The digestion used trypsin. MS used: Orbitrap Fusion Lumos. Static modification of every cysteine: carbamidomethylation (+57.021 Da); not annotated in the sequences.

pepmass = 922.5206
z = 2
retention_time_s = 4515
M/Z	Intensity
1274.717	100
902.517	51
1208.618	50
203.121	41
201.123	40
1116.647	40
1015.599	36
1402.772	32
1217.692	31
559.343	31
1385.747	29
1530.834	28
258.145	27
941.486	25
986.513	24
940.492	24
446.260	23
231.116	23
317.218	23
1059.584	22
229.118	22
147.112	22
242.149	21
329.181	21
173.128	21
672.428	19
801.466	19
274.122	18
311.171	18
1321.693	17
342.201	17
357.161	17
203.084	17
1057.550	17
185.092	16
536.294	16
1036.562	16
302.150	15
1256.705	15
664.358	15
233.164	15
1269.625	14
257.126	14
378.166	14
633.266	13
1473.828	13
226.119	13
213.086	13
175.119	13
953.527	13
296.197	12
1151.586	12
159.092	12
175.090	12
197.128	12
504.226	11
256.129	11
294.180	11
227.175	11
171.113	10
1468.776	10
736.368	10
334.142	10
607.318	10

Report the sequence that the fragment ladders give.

The precursor m/z of 922.5206 at charge 2+ translates to a neutral mass of 1843.027 Da.

y-ion series, C-terminus onward, starting at 19.018 (water plus a proton):
y1 147.112: +128.094 = K
y3 317.218: +170.106 = a mass that would fit A + V, or G + L/I
y4 446.260: +129.042 = E
y5 559.343: +113.083 = L/I
y6 672.428: +113.085 = L/I
y7 801.466: +129.038 = E
y8 902.517: +101.051 = T
y9 1015.599: +113.082 = L/I
y10 1116.647: +101.048 = T
y11 1217.692: +101.045 = T
y12 1274.717: +57.025 = G
y13 1402.772: +128.055 = Q
y(n) 1530.834: +128.062 = a mass that would fit Q, or A + G
Mass difference, last y ion to MH+: 313.20 = a gap, left open

Result: (313.20 Da)(128.062 Da)QGTTLTELLE(170.106 Da)K, incomplete where a mass is shown. L stands for leucine or isoleucine, which have the same mass.

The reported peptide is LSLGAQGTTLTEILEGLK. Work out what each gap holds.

313.20: LSL, 313.200 by calculation
128.062: GA, 128.059 by calculation
170.106: GL, 170.106 by calculation
Whole peptide: calculated 1843.030 Da, measured 1843.027.

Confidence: almost certain
Explained peaks: y12 (1274.717), y8 (902.517), b2 (201.123), y10 (1116.647), y9 (1015.599), y13 (1402.772), y11 (1217.692), y5 (559.343), y13-NH3 (1385.747), y15 (1530.834), internal-SLG (258.145), y4 (446.260), y3 (317.218), y1 (147.112), internal-LGA (242.149), internal-SLGA (329.181), a2 (173.128), y6 (672.428), y7 (801.466), y12-H2O (1256.705), internal-GAQ (257.126), b3-H2O (296.197), internal-IL (227.175), internal-LG (171.113)